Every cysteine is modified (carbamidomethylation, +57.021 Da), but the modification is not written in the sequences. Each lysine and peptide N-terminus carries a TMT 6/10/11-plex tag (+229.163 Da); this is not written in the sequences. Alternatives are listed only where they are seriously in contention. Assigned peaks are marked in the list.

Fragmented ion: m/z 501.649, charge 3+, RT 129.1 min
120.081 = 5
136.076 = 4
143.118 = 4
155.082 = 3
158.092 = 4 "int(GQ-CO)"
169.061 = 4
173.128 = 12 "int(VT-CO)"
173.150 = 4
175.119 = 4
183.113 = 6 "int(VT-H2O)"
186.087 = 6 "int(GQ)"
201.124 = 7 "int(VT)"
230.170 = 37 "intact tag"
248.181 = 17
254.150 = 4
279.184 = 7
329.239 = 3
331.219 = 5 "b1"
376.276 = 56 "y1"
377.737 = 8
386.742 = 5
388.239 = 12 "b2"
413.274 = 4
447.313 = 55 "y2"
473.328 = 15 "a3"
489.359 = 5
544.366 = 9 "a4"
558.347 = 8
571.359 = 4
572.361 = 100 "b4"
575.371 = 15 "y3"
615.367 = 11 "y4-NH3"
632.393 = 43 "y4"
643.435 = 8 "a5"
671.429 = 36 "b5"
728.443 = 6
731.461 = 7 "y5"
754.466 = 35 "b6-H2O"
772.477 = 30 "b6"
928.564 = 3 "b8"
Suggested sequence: TGLAVTVGQAK (near certain)
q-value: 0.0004

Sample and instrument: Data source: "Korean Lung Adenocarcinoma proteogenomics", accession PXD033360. Source species: Homo sapiens. Recorded for this sample: material: lung tissue; clinical group: never-smoker lung adenocarcinoma without EGFR or ALK alteration; extract: tryptic peptides, high-pH reversed-phase fraction, global proteome; fraction: 17. Protein cleavage by trypsin. Peptides were fragmented with HCD and the spectra were recorded on Q Exactive.